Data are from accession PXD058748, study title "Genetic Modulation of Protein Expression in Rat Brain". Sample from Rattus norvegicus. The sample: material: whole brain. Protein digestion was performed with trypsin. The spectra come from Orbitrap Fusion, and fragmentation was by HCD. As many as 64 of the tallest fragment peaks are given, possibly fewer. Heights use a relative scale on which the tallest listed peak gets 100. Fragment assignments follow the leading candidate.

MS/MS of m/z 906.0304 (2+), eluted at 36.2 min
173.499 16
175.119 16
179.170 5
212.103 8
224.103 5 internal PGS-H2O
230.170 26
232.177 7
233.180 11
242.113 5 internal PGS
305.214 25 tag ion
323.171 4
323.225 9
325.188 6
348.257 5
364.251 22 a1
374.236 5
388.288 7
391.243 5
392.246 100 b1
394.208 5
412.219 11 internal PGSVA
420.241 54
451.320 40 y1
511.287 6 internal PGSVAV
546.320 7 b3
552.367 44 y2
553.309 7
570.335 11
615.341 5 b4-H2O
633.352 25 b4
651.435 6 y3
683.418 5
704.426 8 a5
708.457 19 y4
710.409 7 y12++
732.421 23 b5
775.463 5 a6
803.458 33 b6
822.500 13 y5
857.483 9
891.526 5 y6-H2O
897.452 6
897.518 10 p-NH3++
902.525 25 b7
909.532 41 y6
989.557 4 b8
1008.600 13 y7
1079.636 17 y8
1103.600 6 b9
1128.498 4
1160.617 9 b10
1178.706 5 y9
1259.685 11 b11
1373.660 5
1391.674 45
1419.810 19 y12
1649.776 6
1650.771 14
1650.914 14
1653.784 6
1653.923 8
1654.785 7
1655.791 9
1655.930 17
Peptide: (+304.21)-SPGSVAVSNGVTK(+304.21) (prob. 99%)
Formula: C66[13C]14H137N17[15N]4O25
Calculated monoisotopic mass: 1810.0446 Da
Mass error: +0.9 ppm
Matched intensity: 61%
Bonds covered: 11 of 12
Organism: Rattus norvegicus